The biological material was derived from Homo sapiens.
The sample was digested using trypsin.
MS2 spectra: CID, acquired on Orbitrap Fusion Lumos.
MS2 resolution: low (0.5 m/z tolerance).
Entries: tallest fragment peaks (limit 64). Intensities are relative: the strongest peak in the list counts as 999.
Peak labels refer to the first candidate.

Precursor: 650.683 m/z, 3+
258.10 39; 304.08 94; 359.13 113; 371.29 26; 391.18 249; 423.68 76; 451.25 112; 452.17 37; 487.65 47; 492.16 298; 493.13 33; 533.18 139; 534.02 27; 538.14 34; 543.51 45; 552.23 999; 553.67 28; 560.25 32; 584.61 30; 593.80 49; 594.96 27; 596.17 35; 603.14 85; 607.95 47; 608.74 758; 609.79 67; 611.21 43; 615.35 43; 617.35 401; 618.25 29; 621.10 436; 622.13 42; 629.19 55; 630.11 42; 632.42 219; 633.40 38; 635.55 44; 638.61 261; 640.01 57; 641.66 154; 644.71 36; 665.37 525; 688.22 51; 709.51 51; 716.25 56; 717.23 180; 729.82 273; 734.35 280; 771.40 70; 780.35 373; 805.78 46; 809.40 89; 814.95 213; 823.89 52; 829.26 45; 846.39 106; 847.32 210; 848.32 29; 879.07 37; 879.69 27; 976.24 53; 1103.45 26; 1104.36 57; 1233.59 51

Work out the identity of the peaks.
* 304.08 = y2 +ER
* 391.18 = y3 +S
* 492.16 = y4 +T
* 621.10 = y5 +E
* 734.35 = y6 +I
* 847.32 = y7 +L
* 1104.36 = y9 +QE
* 1233.59 = y10 +E
* 617.35 = y10++
* 709.51 = y12++ +LA
* 533.18 = b1 +[TMTpro]-K[Succinyl]
* 846.39 = b4 +LAE
* 1103.45 = b6 +QE
* 552.23 = b6++
* 608.74 = b7++ +L
* 665.37 = b8++ +I
* 729.82 = b9++ +E
* 780.35 = b10++ +T
* 823.89 = b11++ +S
* 603.14 = y5-H2O
* 814.95 = b11-H2O++
* 717.23 = b3 or y6-NH3
* 493.13 = y4 M+1
* 534.02 = b1 M+1
* 622.13 = y5 M+1
* 848.32 = y7 M+1

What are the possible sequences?
[TMTpro]-K[Succinyl]LAEQELIETSER
Estimated probability: 0.90